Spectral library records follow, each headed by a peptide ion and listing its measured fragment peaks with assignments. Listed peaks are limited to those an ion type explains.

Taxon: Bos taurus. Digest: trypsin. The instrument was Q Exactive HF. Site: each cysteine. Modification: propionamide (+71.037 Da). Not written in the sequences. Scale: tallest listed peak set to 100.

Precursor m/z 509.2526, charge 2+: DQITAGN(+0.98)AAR
84.045 4 imm Q-NH3
86.097 29 imm L/I
88.040 13 a1
101.071 3 imm Q
129.066 6 int(AG)
175.119 13 y1
215.139 6 int(IT)
216.098 6 a2
226.082 8 b2-H2O
227.066 16 b2-NH3
244.093 100 b2
317.194 20 y3
357.174 4 b3
432.214 4 y4
440.217 5 b4-H2O
489.240 16 y5
560.281 24 y6
661.328 65 y7
774.411 28 y8
Probability: 99%

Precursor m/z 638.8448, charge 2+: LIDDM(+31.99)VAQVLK
101.071 4 imm Q
129.102 13 y1-H2O
130.086 5 y1-NH3
147.113 14 y1
199.180 100 a2
227.175 17 b2
242.185 2 y2-H2O
260.197 9 y2
279.064 3 int(DM(+31.99))
299.170 3 int(VAQ)
342.200 3 b3
359.264 6 y3
394.091 13 int(DDM(+31.99))
487.324 5 y4
493.159 6 int(DDM(+31.99)V)
558.360 10 y5
657.429 7 y6
820.459 5 y7
935.484 12 y8
1050.509 50 y9
1163.590 4 y10
Probability: 90%